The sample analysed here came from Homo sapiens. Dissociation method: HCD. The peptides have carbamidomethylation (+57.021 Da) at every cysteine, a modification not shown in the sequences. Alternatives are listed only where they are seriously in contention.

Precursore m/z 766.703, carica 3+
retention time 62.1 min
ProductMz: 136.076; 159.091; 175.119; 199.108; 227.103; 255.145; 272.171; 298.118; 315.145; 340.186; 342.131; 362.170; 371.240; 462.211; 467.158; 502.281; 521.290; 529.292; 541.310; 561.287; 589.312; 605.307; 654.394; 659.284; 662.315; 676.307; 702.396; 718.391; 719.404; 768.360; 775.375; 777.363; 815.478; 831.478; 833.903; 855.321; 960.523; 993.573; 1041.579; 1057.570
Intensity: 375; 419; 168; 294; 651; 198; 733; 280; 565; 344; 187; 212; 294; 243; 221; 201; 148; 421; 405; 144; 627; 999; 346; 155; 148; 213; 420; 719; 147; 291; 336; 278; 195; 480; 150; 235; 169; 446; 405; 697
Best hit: WQFVDVYGM[Oxidation]DPELLSMVPR, probability 70%; else WQFVDVYGMDPELLSM[Oxidation]VPR, probability 25%
The peaks do not settle the modification site.
Taxon: Homo sapiens | Measured neutral mass: 2297.087 Da
Fragment assignments for the leading candidate: 272.171 = y2+, 227.103 = internal PE, 589.312 = y5+, 315.145 = b2+, 702.396 = y6+, 159.091 = W immonium, 1041.579 = y9+, 136.076 = Y immonium, 340.186 = internal PEL, 775.375 = b6+, 371.240 = y3+, 199.108 = internal PE-CO, 298.118 = b2-NH3+, 462.211 = b3+, 676.307 = b5+, 362.170 = internal FVD, 502.281 = y4+, 255.145 = y2-NH3+, 815.478 = y7+, 342.131 = internal DPE, 175.119 = y1+, 659.284 = b5-NH3+, 521.290 = y9++, 561.287 = b4+